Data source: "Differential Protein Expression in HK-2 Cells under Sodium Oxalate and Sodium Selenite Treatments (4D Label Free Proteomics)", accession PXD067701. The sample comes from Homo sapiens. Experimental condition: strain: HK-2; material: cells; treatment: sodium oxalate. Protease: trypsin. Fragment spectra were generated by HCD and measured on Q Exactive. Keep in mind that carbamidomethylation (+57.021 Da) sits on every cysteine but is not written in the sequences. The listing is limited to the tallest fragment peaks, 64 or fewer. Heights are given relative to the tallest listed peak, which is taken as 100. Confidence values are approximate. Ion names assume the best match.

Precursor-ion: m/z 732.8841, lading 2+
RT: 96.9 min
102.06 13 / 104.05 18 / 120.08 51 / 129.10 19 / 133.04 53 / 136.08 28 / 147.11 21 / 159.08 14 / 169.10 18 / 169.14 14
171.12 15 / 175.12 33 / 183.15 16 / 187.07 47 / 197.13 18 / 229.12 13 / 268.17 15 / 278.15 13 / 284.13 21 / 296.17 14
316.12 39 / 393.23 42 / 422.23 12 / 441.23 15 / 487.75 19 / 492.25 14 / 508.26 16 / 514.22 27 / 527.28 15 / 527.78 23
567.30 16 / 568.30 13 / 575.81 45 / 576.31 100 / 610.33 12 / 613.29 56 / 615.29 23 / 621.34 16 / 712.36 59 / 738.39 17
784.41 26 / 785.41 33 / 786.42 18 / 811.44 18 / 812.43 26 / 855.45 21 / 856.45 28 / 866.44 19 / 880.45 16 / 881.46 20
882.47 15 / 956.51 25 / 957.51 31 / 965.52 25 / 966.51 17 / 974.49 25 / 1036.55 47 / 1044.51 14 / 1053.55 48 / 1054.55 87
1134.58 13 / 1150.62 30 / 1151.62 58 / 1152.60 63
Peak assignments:
- 120.08: imm. F
- 187.07: b2
- 1036.55: y9
- 316.12: b3
- 965.52: y8
- 147.11: y1
- 129.10: y1-H2O
- 866.44: y7
- 104.05: imm. M
- 738.39: y6
- 159.08: a2
- 492.25: y4
- 102.06: imm. E
Putative peptide: GEEIAVQFVDMVK - confident, 99%
Monoisotopic mass: 1463.7330 Da
Mass error: +14.1 ppm
Explained intensity: 20%
Backbone bonds with an ion: 8 of 12
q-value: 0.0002
Protein match: D-3-phosphoglycerate dehydrogenase (PHGDH, O43175)
Position in protein: 296-308